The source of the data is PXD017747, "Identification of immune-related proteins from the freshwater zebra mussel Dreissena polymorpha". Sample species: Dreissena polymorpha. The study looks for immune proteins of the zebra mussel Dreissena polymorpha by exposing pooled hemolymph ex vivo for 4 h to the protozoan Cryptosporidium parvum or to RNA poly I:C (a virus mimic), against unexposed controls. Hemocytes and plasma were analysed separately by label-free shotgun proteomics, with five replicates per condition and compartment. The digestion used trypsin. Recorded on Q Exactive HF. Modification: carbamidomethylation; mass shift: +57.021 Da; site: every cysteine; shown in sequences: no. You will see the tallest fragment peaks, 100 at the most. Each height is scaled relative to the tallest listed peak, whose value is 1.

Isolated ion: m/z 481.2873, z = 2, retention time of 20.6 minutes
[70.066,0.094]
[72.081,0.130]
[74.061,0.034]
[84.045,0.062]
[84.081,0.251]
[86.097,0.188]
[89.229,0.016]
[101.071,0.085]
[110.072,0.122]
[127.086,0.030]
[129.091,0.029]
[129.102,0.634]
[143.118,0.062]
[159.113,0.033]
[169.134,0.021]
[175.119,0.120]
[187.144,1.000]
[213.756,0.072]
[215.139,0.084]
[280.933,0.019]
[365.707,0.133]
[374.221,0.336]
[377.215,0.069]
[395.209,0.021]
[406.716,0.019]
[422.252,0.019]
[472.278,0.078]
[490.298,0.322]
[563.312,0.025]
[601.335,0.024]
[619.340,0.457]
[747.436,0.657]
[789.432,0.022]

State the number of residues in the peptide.
8 residues in total.

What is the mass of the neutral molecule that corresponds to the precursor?
960.560 Da, the result of (m/z minus 1.00728) times 2.

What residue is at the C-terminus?
Residue: arginine (R).

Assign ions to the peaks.
175.12 → y1 +R
377.22 → y3 +TT
490.30 → y4 +L
619.34 → y5 +E
747.44 → y6 +K
374.22 → y6 2+
215.14 → b2 +TI
472.28 → b4 +KE
601.34 → y5-H2O
365.71 → y6-NH3 2+
422.25 → y7-NH3 2+
74.06 → a1
187.14 → a2
84.05 → Imm-E-H2O
84.08 → Imm-K-NH3
86.10 → Imm-L/I

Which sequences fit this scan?
TIKELTTR [confident, 99%]

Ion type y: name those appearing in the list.
y1, y3, y4, y5 and y6.

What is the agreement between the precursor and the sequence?
Compared with the calculated m/z (481.2875), the error amounts to -0.4 ppm.

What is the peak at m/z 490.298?
That peak, m/z 490.298, is y4: the last 4 residues (LTTR), charge 1+.

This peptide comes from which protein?
Sushi domain-containing protein (DPMN_061566, A0A9D4HII6), residues 319 to 326; number of other genes with the same peptide: 2.